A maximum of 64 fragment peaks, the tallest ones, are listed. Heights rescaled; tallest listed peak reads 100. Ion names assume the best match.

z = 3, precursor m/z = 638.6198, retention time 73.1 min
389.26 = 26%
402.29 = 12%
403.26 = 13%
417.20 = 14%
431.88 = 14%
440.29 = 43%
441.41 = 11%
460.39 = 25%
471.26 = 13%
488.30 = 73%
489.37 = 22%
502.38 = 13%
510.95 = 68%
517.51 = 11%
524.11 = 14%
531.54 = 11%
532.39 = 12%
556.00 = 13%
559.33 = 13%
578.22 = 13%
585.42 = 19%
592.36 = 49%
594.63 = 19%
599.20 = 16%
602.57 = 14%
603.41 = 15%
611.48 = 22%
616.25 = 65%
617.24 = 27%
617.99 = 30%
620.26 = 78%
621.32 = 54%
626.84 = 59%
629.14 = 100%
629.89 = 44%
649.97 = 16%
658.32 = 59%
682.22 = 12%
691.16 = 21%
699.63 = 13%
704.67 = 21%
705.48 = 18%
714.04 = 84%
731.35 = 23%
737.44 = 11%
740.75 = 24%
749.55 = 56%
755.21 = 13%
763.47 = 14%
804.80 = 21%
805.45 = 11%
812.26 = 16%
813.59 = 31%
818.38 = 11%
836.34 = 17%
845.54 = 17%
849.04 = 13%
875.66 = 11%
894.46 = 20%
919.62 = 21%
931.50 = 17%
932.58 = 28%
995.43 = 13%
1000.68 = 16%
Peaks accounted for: [(389.26, "y4"), (488.30, "y5"), (658.32, "y7"), (805.45, "y8"), (431.88, "y9²⁺"), (460.39, "y10²⁺"), (510.95, "y11²⁺"), (592.36, "y12²⁺"), (649.97, "y13²⁺"), (749.55, "y15²⁺"), (813.59, "y16²⁺"), (417.20, "b4"), (616.25, "b6"), (731.35, "b7"), (894.46, "b8"), (995.43, "b9"), (629.14, "b12²⁺"), (763.47, "b15²⁺"), (849.04, "b17²⁺"), (599.20, "b6-NH3"), (471.26, "y5-NH3 or b5-NH3"), (714.04, "y14²⁺ or b14²⁺"), (489.37, "y5 13C"), (617.24, "b6 13C")]
Sequence: GGC(pam)QAQDYTGGM(ox)GIVNGAK
ID confidence: 70%
Lower-ranked matches: something unlisted, 30%

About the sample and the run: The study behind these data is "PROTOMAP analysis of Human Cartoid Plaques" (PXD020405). The sample was taken from Homo sapiens. Experimental condition: material: carotid atherosclerotic plaque tissue; clinical group: carotid atherosclerosis; method: SDS-PAGE in-gel tryptic digest, label-free LC-MS/MS; fraction: gel band 2. Peptides were generated by digestion with trypsin. Fragmentation by CID. Expect fragment mass errors of up to 0.5 m/z.